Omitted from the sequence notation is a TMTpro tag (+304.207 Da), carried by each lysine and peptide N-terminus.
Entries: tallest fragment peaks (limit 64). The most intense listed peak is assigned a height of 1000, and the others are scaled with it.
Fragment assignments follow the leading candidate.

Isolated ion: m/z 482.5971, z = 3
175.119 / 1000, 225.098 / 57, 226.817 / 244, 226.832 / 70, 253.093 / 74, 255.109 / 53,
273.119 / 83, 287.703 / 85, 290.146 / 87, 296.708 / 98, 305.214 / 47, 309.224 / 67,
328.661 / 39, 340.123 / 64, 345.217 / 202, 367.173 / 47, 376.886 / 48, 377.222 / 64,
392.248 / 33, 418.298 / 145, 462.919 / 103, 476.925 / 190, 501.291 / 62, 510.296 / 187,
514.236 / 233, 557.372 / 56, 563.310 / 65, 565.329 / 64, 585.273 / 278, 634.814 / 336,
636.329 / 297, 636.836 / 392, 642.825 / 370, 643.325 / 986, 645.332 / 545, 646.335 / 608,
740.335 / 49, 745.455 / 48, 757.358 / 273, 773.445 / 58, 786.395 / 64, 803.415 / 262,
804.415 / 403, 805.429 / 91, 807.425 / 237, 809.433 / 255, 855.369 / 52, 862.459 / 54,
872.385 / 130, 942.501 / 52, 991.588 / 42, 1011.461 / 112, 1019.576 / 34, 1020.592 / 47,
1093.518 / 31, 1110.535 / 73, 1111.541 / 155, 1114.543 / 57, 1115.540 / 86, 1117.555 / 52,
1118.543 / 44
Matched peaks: 175.119 is y1, 290.146 is y2, 514.236 is y4, 585.273 is y5, 328.661 is y6++, 757.358 is y7, 872.385 is y8, 418.298 is b1, 287.703 is b2++, 345.217 is b3++, 1019.576 is b7, 510.296 is b7++, 273.119 is y2-NH3, 740.335 is y7-NH3, 1011.461 is y9-NH3, 557.372 is b2-NH3, 773.445 is b4-NH3, 501.291 is b7-H2O++, 991.588 is a7, 476.925 is prec-NH3+++, 340.123 is internal SHD, 367.173 is internal AASH, 305.214 is cleaved tag
Peptide call: IRDTAASHDR 99%
Modifications: only the fixed ones; Molecular formula: C53[13C]7H101N19[15N]2O20; Error: -0.9 ppm; Intensity explained: 35%; Cleavages seen: 9 of 9; Protein: ATP-dependent 6-phosphofructokinase (pfkA, Q6MI00); Position in protein: 161-170; Species: Bdellovibrio bacteriovorus; Order not fixed by the main ion series: none

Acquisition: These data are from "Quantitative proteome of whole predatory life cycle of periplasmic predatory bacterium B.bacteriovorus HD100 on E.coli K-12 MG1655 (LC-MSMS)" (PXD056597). Sample species: Bdellovibrio bacteriovorus HD100. Recorded for this sample: strain: HD100 and K-12 MG1655; material: cell pellet; genotype: wild type; medium: Ca/HEPES buffer. The digestion used trypsin. Tandem mass spectra were obtained on Orbitrap Fusion Lumos.